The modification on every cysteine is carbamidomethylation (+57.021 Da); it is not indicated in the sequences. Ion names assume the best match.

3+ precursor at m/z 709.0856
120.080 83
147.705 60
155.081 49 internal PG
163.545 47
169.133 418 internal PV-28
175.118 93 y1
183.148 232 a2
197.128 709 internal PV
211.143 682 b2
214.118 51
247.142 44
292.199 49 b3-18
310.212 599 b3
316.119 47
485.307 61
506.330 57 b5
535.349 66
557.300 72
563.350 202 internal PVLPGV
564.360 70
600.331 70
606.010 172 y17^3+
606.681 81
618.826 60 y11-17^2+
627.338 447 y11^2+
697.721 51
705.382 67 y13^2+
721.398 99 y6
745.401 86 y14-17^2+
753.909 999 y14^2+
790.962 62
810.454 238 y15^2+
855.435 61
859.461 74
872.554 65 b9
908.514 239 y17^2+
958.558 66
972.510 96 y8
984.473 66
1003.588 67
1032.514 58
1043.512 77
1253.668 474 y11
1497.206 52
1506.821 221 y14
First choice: IPVPVLPGVPLANHGNYIVR [90%]
Calculated mass: 2124.2208 Da
Error: +6.7 ppm
Cleavages seen: 9 of 19
From protein: Electron transfer flavoprotein-ubiquinone oxidoreductase, mitochondrial (let-721, Q11190)
Species: Caenorhabditis elegans
Observed mass: 2124.235 Da

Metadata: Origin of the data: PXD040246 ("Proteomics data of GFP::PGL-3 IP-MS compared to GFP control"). The material is from Caenorhabditis elegans. Recorded for this sample: material: embryos; treatment: heat stress (26 °C); extract: GFP-Trap immunoprecipitation. Proteins were subjected to digestion with trypsin. Spectra were recorded on Orbitrap Exploris 480 using HCD fragmentation.